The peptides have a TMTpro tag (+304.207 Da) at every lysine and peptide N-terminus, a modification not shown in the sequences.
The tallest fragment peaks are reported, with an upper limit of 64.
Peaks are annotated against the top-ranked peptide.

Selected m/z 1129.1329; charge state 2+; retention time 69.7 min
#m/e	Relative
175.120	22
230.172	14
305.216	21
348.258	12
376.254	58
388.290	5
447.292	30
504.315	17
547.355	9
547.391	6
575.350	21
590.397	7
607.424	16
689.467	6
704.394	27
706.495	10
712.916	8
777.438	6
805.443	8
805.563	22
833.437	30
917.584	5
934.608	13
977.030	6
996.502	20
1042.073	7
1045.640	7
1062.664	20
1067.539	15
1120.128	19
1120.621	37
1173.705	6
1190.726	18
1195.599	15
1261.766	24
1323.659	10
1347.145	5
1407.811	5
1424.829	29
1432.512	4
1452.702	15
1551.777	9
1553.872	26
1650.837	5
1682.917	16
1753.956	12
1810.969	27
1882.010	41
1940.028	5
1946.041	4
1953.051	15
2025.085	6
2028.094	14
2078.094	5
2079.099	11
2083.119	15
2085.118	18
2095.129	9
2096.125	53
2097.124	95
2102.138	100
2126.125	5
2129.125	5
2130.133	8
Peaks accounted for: 175.120 (y1 +R), 607.424 (y2 +K), 706.495 (y3 +V), 805.563 (y4 +V), 934.608 (y5 +E), 1062.664 (y6 +Q), 1190.726 (y7 +Q), 1261.766 (y8 +A), 1424.829 (y9 +Y), 712.916 (y9^2), 1553.872 (y10 +E), 777.438 (y10^2), 1682.917 (y11 +E), 1753.956 (y12 +A), 1810.969 (y13 +G), 1882.010 (y14 +A), 376.254 (b1 +A), 447.292 (b2 +A), 504.315 (b3 +G), 575.350 (b4 +A), 704.394 (b5 +E), 833.437 (b6 +E), 996.502 (b7 +Y), 1067.539 (b8 +A), 1195.599 (b9 +Q), 1323.659 (b10 +Q), 1452.702 (b11 +E), 1551.777 (b12 +V), 1650.837 (b13 +V), 1042.073 (b14^2 +K), 590.397 (y2-NH3), 689.467 (y3-NH3), 917.584 (y5-NH3), 1045.640 (y6-NH3), 1173.705 (y7-NH3), 1407.811 (y9-NH3), 348.258 (a1), 547.355 (a4), 805.443 (a6), 1120.128 (precursor-H2O^2), 1120.621 (precursor-NH3^2), 305.216 (tag ion)
Top candidate: AAGAEEYAQQEVVKR
Assignment confidence: 0.99
Elemental formula: C86[13C]14H163N23[15N]4O31; Calculated mass: 2256.2359 Da; Error: +6.8 ppm; Matched intensity: 64%; Backbone bonds with an ion: 14 of 14; From protein: 2',3'-cyclic-nucleotide 3'-phosphodiesterase (Cnp, P16330); Protein's organism: Mus musculus; Precursor neutral mass: 2256.251 Da

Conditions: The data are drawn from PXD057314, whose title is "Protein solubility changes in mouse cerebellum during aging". Material from Mus musculus was analysed. Conditions of this sample: run type: fraction series; material: cerebellum; fraction: 54. The peptides come from proteins digested with trypsin. The instrument in this experiment was Orbitrap Exploris 480; ions were fragmented by HCD.